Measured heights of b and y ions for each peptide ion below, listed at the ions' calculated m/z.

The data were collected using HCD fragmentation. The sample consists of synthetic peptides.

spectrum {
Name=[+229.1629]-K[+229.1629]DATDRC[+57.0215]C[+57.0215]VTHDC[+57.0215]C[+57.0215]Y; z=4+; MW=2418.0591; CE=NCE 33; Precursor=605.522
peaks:
182.081[100] y1; 294.218[20] b1 2+;
342.112[260] y2; 351.731[180] b2 2+;
387.250[20] b3 2+; 489.248[30] b8 3+;
495.287[70] b5 2+; 502.142[90] y3;
522.271[50] b9 3+; 555.953[230] b10 3+;
601.640[210] b11 3+; 639.982[1000] b12 3+;
693.325[240] b13 3+; 746.669[20] b14 3+;
754.228[20] y5; 782.902[50] b9 2+;
833.426[100] b10 2+; 855.276[20] y6;
859.313[20] y13 2+
}

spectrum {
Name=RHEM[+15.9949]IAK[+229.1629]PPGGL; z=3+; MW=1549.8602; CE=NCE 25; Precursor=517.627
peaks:
285.626[40] b4 2+; 342.168[60] b5 2+;
343.198[50] y4; 377.687[40] b6 2+;
399.258[10] y6 2+; 440.250[490] y5;
556.316[1000] b7 2+; 570.245[20] b4;
604.842[40] b8 2+; 681.879[20] b10 2+;
710.390[30] b11 2+; 754.366[10] b6;
797.508[60] y6; 868.545[20] y7
}

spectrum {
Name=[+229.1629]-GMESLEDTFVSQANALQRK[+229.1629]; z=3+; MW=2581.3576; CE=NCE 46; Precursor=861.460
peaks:
287.192[526] b1; 376.276[639] y1;
418.232[443] b2; 422.782[62] y5 2+;
532.377[62] y2; 547.275[742] b3;
634.307[1000] b4; 660.435[72] y3;
747.391[587] b5; 773.519[72] y4;
844.557[62] y5; 876.433[278] b6;
958.600[62] y6; 991.460[701] b7;
1029.637[103] y7; 1092.508[175] b8;
1239.576[62] b9; 1244.727[134] y9
}

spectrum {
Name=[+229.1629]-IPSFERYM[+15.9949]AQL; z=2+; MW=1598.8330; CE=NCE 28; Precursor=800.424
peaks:
260.160[10] y2; 343.254[1000] b1;
480.279[20] b6 2+; 527.339[10] b3;
629.300[50] y10 2+; 635.329[10] b8 2+;
670.847[20] b9 2+; 674.407[10] b4;
734.876[90] b10 2+; 797.397[20] y6;
803.450[30] b5; 1257.593[360] y10
}

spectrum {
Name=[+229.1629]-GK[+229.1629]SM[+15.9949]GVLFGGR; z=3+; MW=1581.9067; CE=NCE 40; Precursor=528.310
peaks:
175.119[1000] y1; 232.140[118] y2;
287.192[235] b1; 289.162[294] y3;
322.728[177] b2 2+; 366.244[235] b3 2+;
436.230[177] y4; 439.762[59] b4 2+;
468.273[235] b5 2+; 517.807[353] b6 2+;
549.314[412] y5; 574.349[235] b7 2+;
648.383[177] y6; 705.404[647] y7
}

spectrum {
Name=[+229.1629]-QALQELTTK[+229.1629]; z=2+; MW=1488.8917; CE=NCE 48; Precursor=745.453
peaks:
358.229[1000] b1; 376.276[240] y1;
429.266[640] b2; 477.323[150] y2;
542.350[290] b3; 578.371[110] y3;
670.409[210] b4; 691.455[60] y4;
799.451[140] b5; 820.498[20] y5;
912.535[20] b6; 948.556[20] y6
}

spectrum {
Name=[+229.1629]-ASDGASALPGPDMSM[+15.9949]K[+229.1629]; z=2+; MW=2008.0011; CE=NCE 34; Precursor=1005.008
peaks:
301.207[127] b1; 376.276[182] y1;
388.239[73] b2; 503.266[509] b3;
523.311[36] y2; 554.272[36] y8 2+;
560.288[36] b4; 610.343[55] y3;
631.325[182] b5; 718.357[200] b6;
741.384[127] y4; 789.394[636] b7;
902.478[1000] b8; 953.463[55] y6;
999.531[36] b9; 1010.485[36] y7;
1056.552[36] b10; 1107.538[382] y8;
1220.622[55] y9; 1268.632[73] b12
}

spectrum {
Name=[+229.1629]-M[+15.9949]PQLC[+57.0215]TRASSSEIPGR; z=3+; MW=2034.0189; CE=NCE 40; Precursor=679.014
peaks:
175.119[730] y1; 232.140[50] y2;
329.193[620] y3; 377.206[160] b1;
442.277[590] y4; 530.281[70] y10 2+;
571.320[70] y5; 580.805[90] y11 2+;
602.317[70] b3; 658.352[1000] y6;
660.820[60] y12 2+; 715.401[70] b4;
717.362[80] y13 2+; 745.384[210] y7;
781.391[50] y14 2+; 797.382[80] b12 2+;
829.918[770] y15 2+; 832.416[310] y8;
875.432[20] b5; 903.453[420] y9
}